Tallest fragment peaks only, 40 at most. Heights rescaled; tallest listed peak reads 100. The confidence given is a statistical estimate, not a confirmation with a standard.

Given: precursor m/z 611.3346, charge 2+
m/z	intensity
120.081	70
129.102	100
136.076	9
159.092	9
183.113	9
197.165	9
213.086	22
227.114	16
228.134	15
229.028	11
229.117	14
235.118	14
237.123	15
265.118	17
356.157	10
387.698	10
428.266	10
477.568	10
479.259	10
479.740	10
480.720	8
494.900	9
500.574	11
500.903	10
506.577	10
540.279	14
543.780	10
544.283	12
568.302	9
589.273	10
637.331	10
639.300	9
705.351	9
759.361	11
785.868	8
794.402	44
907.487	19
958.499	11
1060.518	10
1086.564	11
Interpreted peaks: y2 +HA 227.114 | y3 +E 356.157 | y5 +LV 568.302 | y7 +PE 794.402 | y8 +L 907.487 | b3 +KWL 428.266 | b5-NH3 637.331 | int(LVEH) 479.259 | int(PELVEH) 705.351 | imm. W 159.092
Peptide call: KWLPELVEHA (confidence 99%)
Mods: none | Elemental formula: C58H88N14O15 | Calculated monoisotopic mass: 1220.6554 Da | Precursor error: -0.6 ppm | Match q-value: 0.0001 | Protein match: Methylmalonate-semialdehyde/malonate-semialdehyde dehydrogenase [acylating], mitochondrial (ALDH6A1, Q02252) | Species: Homo sapiens | Precursor neutral mass: 1220.655 Da | Residues the ladder does not order: K1-W2, P4-E5, L6-V7, H9-A10

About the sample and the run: Sample species: Homo sapiens. Experimental condition: material: frontal cortex; clinical group: Alzheimer's disease. The proteins had been digested by Lys-N. Spectra were acquired by HCD fragmentation; the instrument was Orbitrap Eclipse.